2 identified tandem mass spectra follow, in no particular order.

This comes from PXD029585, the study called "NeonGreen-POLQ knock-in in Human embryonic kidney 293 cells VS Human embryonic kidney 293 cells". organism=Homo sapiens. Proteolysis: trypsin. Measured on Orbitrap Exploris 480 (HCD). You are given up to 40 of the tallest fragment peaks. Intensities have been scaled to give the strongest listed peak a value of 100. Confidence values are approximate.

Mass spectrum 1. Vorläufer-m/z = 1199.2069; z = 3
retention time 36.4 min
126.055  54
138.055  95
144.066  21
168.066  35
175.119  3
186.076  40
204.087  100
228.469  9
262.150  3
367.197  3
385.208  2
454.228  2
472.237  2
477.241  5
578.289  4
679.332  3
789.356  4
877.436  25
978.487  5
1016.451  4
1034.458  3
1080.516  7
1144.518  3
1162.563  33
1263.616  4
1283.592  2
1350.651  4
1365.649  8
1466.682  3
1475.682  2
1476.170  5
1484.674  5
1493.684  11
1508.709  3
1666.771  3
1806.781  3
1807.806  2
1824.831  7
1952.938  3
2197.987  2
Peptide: TPSVSTSESSAGAGTGTGTSTPSTPTTTSQSR and O-linked sugar of composition HexNAc3 (+609.238 Da), position not fixed by the fragments [0.90]
Fragment assignments: 175.119 is y1 +R, 262.150 is y2 +S, 477.241 is y4 +SQ, 578.289 is y5 +T, 679.332 is y6 +T, 877.436 is y8 +PT, 978.487 is y9 +T, 1162.563 is y11 +PS, 1263.616 is y12 +T, 1350.651 is y13 +S, 1508.709 is y15 +GT, 1666.771 is y17 +GT, 1952.938 is y21, 2197.987 is y24 +SSA, 385.208 is b4, 472.237 is b5 +S, 789.356 is b8 +TSE, 1034.458 is b11 +SSA, 1824.831 is b21, 1807.806 is y19-NH3, 367.197 is b4-H2O, 454.228 is b5-H2O, 1016.451 is b11-H2O, 1144.518 is b13-H2O, 1806.781 is b21-H2O, 138.055 is HexNAc fragment oxonium, 144.066 is HexNAc fragment oxonium, 168.066 is HexNAc-2H2O oxonium, 186.076 is HexNAc-H2O oxonium, 204.087 is HexNAc oxonium, 1493.684 is Y0 2+

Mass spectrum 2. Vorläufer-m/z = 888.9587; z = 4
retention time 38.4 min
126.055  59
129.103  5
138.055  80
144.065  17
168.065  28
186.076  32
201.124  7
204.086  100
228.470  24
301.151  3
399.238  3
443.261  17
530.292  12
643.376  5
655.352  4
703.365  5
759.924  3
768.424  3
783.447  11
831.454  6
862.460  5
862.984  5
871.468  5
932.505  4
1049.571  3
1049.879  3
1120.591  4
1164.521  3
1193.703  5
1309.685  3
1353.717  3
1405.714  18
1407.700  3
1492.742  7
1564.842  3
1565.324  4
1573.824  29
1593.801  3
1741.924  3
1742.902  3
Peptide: RLEQQKPTVIATSTTSPTSSTTSTISPAQK plus O-linked sugar of composition HexNAc2 (+406.159 Da), site not determined [0.90]
Fragment assignments: 443.261 is y4, 530.292 is y5 +S, 643.376 is y6 +I, 831.454 is y8 +ST, 932.505 is y9 +T, 1120.591 is y11 +ST, 1405.714 is y14 +PTS, 703.365 is y14 2+, 1492.742 is y15 +S, 1593.801 is y16 +T, 399.238 is b3 +RLE, 655.352 is b5 +QQ, 783.447 is b6 +K, 1193.703 is b10, 1741.924 is b16, 871.468 is b16 2+, 129.103 is y1-H2O, 768.424 is b14-H2O 2+, 862.460 is b16-H2O 2+, 138.055 is HexNAc fragment oxonium, 144.065 is HexNAc fragment oxonium, 168.065 is HexNAc-2H2O oxonium, 186.076 is HexNAc-H2O oxonium, 204.086 is HexNAc oxonium, 1049.571 is Y0 3+, 1573.824 is Y0 2+, 201.124 is int. TV